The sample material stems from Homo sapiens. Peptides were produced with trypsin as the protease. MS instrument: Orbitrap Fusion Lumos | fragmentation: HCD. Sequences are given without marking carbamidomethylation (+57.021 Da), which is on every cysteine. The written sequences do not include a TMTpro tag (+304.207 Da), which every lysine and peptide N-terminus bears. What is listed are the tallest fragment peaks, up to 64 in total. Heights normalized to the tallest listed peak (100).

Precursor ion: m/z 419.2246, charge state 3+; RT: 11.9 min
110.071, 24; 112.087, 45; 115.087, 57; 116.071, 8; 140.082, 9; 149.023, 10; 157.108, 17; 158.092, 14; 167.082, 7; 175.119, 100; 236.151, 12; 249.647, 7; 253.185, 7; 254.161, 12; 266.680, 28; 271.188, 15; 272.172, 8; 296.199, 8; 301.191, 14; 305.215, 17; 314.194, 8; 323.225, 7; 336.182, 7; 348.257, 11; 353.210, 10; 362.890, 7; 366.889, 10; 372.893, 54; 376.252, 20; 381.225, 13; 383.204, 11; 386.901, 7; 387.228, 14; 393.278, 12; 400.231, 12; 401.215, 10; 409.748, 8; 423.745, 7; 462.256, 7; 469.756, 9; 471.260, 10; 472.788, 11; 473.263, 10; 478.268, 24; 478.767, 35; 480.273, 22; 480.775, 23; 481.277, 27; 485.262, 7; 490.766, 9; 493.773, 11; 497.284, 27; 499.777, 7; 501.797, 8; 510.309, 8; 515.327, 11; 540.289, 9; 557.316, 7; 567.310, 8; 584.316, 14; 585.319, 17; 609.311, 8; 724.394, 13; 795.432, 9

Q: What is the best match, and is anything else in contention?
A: ARS[Phospho]PERR - secure, 99%

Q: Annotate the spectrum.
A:
mz,ion
112.087,immonium R-17
157.108,y1-18
158.092,y1-17
175.119,y1
266.680,b2^2
301.191,b3-98^2
305.215,whole tag
314.194,y2-17
348.257,a1
376.252,b1
383.204,int. PER
515.327,b2-17
540.289,y4-17
557.316,y4